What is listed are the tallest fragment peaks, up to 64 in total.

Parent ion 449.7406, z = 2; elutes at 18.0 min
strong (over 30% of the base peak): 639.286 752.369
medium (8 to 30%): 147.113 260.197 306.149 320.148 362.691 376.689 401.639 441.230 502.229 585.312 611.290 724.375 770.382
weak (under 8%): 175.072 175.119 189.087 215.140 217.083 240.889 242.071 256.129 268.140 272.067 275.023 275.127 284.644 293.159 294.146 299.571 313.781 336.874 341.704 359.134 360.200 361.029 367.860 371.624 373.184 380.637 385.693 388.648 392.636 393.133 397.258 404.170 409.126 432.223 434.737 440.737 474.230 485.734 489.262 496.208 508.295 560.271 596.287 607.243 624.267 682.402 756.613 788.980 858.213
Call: SEREHIK (confidence 95%)
Modified residues: none | Precursor error: -0.2 ppm | Bonds covered: 5 of 6 | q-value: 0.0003 | Measured neutral mass: 897.467 Da
Interpreted peaks: b5 at 639.286, b6 at 752.369, b5^2+ at 320.148, a6 at 724.375, y1 at 147.113, a5 at 611.290, y2 at 260.197, b4 at 502.229, precursor-NH3^2+ at 441.230, b6^2+ at 376.689, precursor-H2O^2+ at 440.737, b3 at 373.184, a4 at 474.230, y5 at 682.402, y5^2+ at 341.704, y4-H2O at 508.295, y3 at 397.258, b2 at 217.083, a2 at 189.087

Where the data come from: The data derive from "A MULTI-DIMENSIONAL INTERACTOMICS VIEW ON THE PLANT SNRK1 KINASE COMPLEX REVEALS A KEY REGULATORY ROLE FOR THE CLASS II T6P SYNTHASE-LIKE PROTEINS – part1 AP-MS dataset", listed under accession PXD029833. Taxonomy: Arabidopsis thaliana. The proteins had been digested by trypsin.